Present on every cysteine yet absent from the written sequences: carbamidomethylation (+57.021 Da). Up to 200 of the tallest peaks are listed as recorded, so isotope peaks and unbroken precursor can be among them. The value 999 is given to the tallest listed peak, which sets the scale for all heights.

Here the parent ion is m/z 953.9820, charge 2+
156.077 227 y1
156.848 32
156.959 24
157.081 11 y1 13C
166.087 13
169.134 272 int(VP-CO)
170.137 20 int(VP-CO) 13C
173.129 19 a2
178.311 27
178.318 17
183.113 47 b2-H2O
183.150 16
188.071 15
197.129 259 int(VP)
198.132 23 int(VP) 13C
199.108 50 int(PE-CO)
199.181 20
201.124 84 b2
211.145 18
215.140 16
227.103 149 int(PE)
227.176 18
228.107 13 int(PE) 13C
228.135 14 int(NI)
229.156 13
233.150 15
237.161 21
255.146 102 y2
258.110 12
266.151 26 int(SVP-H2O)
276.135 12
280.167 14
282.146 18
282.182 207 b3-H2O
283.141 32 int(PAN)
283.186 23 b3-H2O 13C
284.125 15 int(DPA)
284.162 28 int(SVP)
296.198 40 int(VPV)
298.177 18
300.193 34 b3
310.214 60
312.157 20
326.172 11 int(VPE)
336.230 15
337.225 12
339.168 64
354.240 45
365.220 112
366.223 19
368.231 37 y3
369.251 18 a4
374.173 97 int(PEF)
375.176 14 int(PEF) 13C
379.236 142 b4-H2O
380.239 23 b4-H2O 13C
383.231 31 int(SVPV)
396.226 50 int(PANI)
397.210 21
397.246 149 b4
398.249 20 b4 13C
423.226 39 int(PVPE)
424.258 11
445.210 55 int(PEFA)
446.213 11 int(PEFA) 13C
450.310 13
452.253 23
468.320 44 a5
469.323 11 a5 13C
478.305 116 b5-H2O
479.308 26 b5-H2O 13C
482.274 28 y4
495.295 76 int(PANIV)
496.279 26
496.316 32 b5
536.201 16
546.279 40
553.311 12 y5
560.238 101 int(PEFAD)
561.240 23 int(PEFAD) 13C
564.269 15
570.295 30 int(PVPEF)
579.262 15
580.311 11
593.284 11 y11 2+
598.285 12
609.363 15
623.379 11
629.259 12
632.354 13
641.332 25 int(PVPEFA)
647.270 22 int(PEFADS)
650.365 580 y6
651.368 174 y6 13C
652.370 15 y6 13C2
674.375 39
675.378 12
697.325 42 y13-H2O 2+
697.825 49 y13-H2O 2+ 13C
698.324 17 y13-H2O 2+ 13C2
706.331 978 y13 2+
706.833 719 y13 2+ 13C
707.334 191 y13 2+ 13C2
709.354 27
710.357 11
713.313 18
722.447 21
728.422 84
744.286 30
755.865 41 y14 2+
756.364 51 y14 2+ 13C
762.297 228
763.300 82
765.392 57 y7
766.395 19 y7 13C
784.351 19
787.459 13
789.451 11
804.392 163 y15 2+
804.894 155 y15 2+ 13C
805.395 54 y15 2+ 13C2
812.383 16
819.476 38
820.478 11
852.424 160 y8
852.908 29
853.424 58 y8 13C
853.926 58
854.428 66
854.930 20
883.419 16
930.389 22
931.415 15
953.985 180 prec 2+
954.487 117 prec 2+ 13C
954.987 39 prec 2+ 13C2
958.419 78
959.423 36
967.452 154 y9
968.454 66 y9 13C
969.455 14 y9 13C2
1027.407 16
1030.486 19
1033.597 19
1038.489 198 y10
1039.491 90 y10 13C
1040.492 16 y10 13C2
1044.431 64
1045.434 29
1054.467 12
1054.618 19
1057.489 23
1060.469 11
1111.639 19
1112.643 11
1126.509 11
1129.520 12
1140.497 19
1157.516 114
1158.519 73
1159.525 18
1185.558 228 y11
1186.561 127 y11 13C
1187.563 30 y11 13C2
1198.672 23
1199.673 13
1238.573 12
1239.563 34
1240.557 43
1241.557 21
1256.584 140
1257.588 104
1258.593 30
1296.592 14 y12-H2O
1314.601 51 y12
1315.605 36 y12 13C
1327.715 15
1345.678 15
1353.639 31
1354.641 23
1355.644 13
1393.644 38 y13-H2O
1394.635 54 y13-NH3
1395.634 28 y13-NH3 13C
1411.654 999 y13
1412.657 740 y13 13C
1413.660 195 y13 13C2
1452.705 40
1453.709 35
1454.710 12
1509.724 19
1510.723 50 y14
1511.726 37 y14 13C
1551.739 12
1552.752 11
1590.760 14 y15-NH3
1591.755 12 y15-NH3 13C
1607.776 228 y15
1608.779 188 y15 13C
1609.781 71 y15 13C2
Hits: {"ISVPVPEFADSDPANIVH": 0.99}
Mods: none; Precursor error: +1.2 ppm; Bond coverage: 16 of 17; Protein match: Integral membrane protein 2B (ITM2B, Q9Y287); Location: 130-147; Neutral mass: 1905.949 Da

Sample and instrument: Species: Homo sapiens. The sample: method: Orbitrap Fusion Lumos, chymotrypsin digest, EThcD. For digestion, chymotrypsin was used. Ion dissociation was performed by HCD.